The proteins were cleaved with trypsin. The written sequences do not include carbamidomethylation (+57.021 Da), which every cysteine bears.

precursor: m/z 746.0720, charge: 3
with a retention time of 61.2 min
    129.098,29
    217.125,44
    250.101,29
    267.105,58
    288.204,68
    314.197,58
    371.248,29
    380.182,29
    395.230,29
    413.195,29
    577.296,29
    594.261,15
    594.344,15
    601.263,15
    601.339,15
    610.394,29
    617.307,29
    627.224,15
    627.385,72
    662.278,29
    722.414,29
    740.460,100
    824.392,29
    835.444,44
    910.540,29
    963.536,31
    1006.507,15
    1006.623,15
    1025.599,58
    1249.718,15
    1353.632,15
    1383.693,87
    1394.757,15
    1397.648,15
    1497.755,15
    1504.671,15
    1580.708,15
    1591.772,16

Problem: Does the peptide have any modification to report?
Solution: Yes, this peptide has oxidation on M9.

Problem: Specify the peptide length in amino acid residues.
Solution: Number of residues: 19.

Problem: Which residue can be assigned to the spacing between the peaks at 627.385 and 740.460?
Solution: They sit 113.075 apart, and that matches leucine or isoleucine (L/I) (residue mass 113.084).

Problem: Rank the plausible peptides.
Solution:
1. HEIIQTLQM(+15.99)TDGLIPLEIR (prob. 99%)

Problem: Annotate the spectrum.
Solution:
- b2, 267.105
- y2, 288.204
- y5++, 314.197
- b3, 380.182
- y5, 627.385
- y6, 740.460
- b7, 835.444
- y8, 910.540
- b8, 963.536
- y9, 1025.599
- b12, 1383.693
- y13-NH3, 1497.755
- b14-H2O, 1591.772

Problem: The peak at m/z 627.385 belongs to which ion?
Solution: The identity of the m/z 627.385 peak is y5: the last 5 residues (PLEIR), charge 1+.

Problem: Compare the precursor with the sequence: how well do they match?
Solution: We calculate m/z 746.0717, so the error is +0.4 ppm.